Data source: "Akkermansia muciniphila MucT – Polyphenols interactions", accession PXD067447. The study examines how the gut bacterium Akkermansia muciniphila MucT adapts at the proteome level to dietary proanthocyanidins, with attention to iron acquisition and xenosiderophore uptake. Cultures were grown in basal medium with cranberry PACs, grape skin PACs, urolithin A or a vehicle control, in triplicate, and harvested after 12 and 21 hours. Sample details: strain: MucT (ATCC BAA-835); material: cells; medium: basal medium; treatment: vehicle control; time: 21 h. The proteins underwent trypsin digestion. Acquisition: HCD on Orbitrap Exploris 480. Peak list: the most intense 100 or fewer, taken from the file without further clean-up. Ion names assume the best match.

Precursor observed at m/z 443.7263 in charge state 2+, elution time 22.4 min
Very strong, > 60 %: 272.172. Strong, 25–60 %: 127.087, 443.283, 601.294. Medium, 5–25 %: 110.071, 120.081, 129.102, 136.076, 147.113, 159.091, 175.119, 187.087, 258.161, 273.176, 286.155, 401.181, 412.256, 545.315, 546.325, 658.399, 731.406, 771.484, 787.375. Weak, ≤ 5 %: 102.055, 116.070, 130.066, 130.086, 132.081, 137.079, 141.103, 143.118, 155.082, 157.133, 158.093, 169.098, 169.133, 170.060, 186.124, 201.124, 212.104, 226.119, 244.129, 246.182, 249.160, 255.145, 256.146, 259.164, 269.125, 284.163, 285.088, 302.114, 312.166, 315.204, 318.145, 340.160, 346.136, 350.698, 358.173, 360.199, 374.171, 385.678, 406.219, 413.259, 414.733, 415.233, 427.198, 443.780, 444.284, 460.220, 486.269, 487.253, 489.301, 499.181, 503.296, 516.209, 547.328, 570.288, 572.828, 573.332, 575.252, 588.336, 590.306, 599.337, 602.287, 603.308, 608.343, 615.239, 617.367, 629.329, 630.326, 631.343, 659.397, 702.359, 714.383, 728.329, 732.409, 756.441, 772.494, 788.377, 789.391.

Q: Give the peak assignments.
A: 175.119 is y1 | 272.172 is y2 | 486.269 is y4 | 601.294 is y5 | 787.375 is y6 | 286.155 is b2 | 401.181 is b3 | 158.093 is y1-NH3 | 255.145 is y2-NH3 | 385.678 is y6-NH3 2+ | 258.161 is a2 | 516.209 is internal WDVD | 159.091 is immonium W | 259.164 is a2 M+1 | 273.176 is y2 M+1 | 788.377 is y6 M+1

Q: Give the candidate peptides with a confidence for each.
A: {"VWDVDPR": "98%"}

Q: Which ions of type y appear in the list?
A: y1, y2, y4, y5 and y6.

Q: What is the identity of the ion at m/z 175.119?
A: At m/z 175.119 the ion is y1, which denotes the last residue (R), charge 1+.